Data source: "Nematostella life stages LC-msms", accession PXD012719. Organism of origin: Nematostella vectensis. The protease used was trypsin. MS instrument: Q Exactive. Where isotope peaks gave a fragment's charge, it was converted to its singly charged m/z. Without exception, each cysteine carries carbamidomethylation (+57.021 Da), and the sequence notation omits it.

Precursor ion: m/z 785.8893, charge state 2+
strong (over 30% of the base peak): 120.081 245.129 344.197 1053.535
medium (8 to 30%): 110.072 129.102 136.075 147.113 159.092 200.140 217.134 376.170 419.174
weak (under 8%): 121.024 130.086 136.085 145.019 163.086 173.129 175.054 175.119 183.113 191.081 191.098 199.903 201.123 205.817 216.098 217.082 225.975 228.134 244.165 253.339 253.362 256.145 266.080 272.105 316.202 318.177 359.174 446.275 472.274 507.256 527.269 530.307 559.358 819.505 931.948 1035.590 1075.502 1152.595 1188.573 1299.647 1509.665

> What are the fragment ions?
y1 +K at 147.113; y3 +GN at 318.177; y9 at 1053.535; y9++ at 527.269; y10 +V at 1152.595; b1 +[Carbamyl]-M at 175.054; b2 +P at 272.105; b3 +F at 419.174; y1-H2O at 129.102; y1-NH3 at 130.086; int. PFV at 344.197; F immonium at 120.081; Y immonium at 136.075

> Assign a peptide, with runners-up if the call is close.
[Carbamyl]-MPFVPTNYFLGNK
Assignment confidence: good, 85%
Lower-ranked matches: none

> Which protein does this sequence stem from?
Aminomethyltransferase (NEMVEDRAFT_v1g137645, A7SY95), residues 361 to 373.